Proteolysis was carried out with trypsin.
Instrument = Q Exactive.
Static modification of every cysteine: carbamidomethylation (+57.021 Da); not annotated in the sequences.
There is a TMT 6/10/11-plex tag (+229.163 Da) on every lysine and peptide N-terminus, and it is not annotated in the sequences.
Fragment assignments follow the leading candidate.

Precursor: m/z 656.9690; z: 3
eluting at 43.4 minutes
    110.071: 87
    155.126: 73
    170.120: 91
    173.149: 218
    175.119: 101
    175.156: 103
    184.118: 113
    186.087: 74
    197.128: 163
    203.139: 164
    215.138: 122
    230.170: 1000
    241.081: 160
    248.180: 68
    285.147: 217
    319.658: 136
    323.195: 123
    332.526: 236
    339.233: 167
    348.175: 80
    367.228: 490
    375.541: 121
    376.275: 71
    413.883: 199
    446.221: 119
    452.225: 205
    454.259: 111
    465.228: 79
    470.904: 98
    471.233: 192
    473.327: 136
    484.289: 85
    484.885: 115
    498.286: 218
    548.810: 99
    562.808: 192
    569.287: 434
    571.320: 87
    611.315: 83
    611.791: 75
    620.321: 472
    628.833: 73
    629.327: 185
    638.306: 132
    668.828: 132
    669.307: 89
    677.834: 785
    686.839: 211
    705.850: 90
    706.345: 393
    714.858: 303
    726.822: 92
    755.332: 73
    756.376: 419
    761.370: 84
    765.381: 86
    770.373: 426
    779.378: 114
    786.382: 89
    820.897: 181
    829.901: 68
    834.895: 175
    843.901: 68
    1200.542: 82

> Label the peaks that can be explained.
203.139: y2+ +IA
367.228: b1+ +H
184.118: b1++
454.259: b2+ +S
569.287: b3+ +D
285.147: b3++
611.791: b6++ +S(ph)KE
669.307: b7++ +D
726.822: b8++ +D
755.332: b9++ +G
638.306: b4-H3PO4+
319.658: b4-H3PO4++
498.286: b5-H3PO4++
562.808: b6-H3PO4++
620.321: b7-H3PO4++
677.834: b8-H3PO4++
706.345: b9-H3PO4++
770.373: b10-H3PO4++
834.895: b11-H3PO4++
339.233: a1+
186.087: internal GQ
110.071: Imm-H
230.170: intact tag

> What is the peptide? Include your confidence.
HSDS(ph)KEDDGQEIA (0.99)